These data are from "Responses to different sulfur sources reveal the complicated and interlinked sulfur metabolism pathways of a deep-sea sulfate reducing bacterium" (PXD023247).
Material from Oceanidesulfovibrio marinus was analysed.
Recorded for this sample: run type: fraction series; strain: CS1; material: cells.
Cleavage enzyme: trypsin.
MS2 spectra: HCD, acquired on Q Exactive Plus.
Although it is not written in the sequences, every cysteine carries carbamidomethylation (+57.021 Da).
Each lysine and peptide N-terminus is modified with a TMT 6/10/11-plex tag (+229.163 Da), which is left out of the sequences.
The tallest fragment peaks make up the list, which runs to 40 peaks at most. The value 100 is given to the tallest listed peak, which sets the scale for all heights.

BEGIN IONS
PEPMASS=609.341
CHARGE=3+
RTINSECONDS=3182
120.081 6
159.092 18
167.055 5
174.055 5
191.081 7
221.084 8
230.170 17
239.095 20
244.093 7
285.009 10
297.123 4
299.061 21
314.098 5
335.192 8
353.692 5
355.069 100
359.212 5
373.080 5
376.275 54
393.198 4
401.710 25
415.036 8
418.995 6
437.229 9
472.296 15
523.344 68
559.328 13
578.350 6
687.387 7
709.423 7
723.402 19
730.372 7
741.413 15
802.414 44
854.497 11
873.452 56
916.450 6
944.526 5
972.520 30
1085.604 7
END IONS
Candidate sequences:
1. ELSQDAVLW[+31.9898]FK (confidence 90%)
Modifications: dioxidation on W9 | Elemental formula: C79[13C]8H134N16[15N]2O24 | Theoretical neutral mass: 1825.0027 Da | Bonds covered: 10 of 10 | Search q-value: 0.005 | Taxon: Oceanidesulfovibrio marinus | Order not fixed by the main ion series: none
Ions assigned:
376.275	y1
523.344	y2
741.413	y3
854.497	y4
359.212	b1
472.296	b2
559.328	b3
687.387	b4
802.414	b5
873.452	b6
972.520	b7
1085.604	b8
723.402	y3-H2O
944.526	a7
244.093	internal QD
120.081	immonium F
159.092	immonium W
230.170	intact tag